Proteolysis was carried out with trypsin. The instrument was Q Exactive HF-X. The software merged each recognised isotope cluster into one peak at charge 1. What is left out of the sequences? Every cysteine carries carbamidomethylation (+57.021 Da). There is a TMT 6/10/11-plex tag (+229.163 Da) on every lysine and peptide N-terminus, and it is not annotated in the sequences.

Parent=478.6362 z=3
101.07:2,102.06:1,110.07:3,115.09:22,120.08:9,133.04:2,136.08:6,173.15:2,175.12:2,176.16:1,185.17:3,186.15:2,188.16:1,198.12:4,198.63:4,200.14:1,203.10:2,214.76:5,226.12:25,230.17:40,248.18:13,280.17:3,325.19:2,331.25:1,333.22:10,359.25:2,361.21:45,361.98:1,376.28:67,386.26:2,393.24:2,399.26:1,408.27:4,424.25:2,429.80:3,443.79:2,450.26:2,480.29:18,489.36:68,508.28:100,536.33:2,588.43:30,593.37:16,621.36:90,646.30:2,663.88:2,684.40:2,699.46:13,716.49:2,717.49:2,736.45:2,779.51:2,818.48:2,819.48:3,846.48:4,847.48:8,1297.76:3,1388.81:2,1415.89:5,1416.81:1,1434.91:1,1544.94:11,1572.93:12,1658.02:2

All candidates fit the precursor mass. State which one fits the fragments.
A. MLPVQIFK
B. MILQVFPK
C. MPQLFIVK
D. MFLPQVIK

Answer: D

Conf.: high
Peak assignments:
y1 376.28
y2 489.36
y3 588.43
y4 716.49
b1 361.21
b2 508.28
b3 621.36
b5 846.48
y1-NH3 359.25
y4-NH3 699.46
a1 333.22
a2 480.29
a3 593.37
a5 818.48
int. PQ-CO 198.12
int. PQ 226.12
int. PQV 325.19
imm. Q 101.07
imm. F 120.08
whole tag 230.17